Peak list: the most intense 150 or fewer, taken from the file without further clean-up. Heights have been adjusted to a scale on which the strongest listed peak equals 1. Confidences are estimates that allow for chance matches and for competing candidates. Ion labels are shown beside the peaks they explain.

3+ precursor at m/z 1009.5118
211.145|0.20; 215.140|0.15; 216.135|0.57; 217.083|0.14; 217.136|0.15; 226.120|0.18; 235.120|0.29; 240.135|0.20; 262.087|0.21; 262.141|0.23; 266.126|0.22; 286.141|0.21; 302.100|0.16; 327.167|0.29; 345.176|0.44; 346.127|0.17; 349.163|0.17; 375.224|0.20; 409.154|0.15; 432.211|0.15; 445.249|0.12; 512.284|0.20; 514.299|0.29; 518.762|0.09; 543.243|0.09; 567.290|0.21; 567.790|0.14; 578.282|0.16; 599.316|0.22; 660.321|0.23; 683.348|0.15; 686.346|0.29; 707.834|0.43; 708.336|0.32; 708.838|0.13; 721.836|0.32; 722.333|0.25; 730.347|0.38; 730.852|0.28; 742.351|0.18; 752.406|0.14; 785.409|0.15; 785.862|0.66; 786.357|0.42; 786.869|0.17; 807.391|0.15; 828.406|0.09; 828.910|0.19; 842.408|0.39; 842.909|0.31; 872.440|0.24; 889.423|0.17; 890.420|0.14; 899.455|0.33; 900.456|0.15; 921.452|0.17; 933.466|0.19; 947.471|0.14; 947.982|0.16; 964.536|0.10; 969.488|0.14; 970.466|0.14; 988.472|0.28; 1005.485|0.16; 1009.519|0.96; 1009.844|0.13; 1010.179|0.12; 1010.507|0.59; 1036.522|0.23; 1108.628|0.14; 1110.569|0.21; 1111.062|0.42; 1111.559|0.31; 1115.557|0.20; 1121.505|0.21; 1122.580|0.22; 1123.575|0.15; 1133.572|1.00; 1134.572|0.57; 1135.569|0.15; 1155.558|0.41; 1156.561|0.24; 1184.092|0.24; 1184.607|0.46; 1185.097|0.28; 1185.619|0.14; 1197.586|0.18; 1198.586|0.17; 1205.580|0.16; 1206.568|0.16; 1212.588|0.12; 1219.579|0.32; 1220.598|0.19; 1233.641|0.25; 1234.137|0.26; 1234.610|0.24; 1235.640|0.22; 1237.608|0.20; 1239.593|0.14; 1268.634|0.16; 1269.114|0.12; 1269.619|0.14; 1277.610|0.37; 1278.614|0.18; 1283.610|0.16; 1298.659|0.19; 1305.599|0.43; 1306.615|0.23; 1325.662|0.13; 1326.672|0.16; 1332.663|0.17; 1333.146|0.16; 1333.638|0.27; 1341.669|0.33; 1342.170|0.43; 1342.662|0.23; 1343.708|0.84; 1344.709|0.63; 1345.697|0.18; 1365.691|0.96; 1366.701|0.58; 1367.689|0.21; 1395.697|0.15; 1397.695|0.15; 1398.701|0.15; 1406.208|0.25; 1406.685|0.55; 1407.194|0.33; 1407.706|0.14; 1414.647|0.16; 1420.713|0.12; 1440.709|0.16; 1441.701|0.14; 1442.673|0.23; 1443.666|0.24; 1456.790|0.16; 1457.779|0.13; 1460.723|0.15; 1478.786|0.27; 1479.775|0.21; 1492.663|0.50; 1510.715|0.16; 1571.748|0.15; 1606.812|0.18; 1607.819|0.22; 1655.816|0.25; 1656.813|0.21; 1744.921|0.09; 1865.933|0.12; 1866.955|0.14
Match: no peptide assigned

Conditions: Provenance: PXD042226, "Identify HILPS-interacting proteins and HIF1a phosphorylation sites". Taxonomy: Homo sapiens. Sample details: material: in vitro kinase reaction (recombinant GST-HIF1a); treatment: kinase: PLK1 T210D (active). Enzymatic digestion was performed using trypsin. The mass spectrometer used was Q Exactive, with HCD as the fragmentation method.